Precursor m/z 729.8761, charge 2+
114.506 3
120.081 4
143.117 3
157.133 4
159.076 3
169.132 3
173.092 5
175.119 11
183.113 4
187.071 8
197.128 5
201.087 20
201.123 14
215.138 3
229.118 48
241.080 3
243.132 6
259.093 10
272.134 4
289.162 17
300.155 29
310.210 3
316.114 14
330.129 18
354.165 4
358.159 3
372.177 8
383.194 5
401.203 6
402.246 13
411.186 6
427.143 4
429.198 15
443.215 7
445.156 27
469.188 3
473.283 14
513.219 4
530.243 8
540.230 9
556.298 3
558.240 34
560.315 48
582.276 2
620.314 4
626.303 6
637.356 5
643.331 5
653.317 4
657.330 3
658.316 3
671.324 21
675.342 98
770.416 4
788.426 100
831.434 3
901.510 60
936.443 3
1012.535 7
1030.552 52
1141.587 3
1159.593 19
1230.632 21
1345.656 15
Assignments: 175.119 = y1, 289.162 = y2, 402.246 = y3, 473.283 = y4, 560.315 = y5, 675.342 = y6, 788.426 = y7, 901.510 = y8, 1030.552 = y9, 1159.593 = y10, 1230.632 = y11, 1345.656 = y12, 229.118 = b2, 300.155 = b3, 429.198 = b4, 558.240 = b5, 671.324 = b6, 272.134 = y2-NH3, 657.330 = y6-H2O, 658.316 = y6-NH3, 770.416 = y7-H2O, 1012.535 = y9-H2O, 1141.587 = y10-H2O, 411.186 = b4-H2O, 540.230 = b5-H2O, 653.317 = b6-H2O, 201.123 = a2, 401.203 = a4, 530.243 = a5, 643.331 = a6, 159.076 = int(SA), 173.092 = int(AE-CO), 187.071 = int(DA), 201.087 = int(AE), 215.138 = int(EL-CO), 241.080 = int(EE-H2O), 243.132 = int(EL), 259.093 = int(EE), 316.114 = int(DAE), 330.129 = int(AEE), 354.165 = int(EEL-H2O), 372.177 = int(EEL), 443.215 = int(AEEL), 445.156 = int(DAEE)
Leading candidate: IDAEELLDSAINR (very high)
Mods: none; Chemical formula: C61H103N17O24; Mass error: +1.0 ppm; Intensity explained: 92%; Cleavages seen: 12 of 12; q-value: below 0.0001

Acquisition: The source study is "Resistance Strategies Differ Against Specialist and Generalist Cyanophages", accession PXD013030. Sample conditions: organism: Synechococcus; treatment: cyanophage infection. The peptides result from digestion with trypsin. Spectra from Q Exactive, fragmentation method HCD.